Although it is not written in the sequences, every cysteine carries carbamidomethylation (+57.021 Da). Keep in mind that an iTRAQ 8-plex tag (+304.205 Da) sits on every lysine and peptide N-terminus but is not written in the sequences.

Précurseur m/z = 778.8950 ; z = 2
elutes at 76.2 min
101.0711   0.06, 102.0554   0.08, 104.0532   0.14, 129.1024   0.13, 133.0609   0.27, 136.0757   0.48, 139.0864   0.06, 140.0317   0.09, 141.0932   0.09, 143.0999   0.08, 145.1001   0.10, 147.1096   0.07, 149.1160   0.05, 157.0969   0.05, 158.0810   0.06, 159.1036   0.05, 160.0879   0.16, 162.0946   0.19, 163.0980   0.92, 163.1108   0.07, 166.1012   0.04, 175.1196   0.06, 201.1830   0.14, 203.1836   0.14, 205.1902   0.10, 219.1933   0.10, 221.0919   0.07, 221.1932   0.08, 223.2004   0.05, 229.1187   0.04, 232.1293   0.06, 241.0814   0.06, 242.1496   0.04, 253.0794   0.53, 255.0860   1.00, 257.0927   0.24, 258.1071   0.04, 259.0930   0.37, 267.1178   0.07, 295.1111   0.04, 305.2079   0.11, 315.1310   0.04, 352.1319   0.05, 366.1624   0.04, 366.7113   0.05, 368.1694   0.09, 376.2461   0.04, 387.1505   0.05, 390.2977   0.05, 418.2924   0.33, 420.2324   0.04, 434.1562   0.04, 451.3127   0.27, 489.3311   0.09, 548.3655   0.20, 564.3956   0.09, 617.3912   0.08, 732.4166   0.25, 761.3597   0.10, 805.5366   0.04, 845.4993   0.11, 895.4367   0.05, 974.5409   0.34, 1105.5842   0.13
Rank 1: IAQDLEMYGVN
ID confidence: 99%
Close rivals: nothing close
Modifications: only the fixed ones; Theoretical neutral mass: 1555.7859 Da; Cleavages seen: 9 of 10; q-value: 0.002; Measured neutral mass: 1555.775 Da; Order not fixed by the main ion series: Y8-G9
Fragment annotation: {"imm Q": 101.0711, "imm E": 102.0554, "imm M": 104.0532, "y1": 133.0609, "imm Y": 136.0757, "y2": 232.1293, "int. AQD": 315.1310, "int. MYG": 352.1319, "a1": 390.2977, "b1": 418.2924, "b2": 489.3311, "b3": 617.3912, "b4": 732.4166, "b5": 845.4993, "b6": 974.5409, "b7": 1105.5842}

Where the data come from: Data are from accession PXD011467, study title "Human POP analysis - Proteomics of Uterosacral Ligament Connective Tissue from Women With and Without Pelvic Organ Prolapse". Species sampled: Homo sapiens. Sample conditions: material: uterosacral ligament connective tissue. Proteolysis: trypsin. Data acquired on Q Exactive.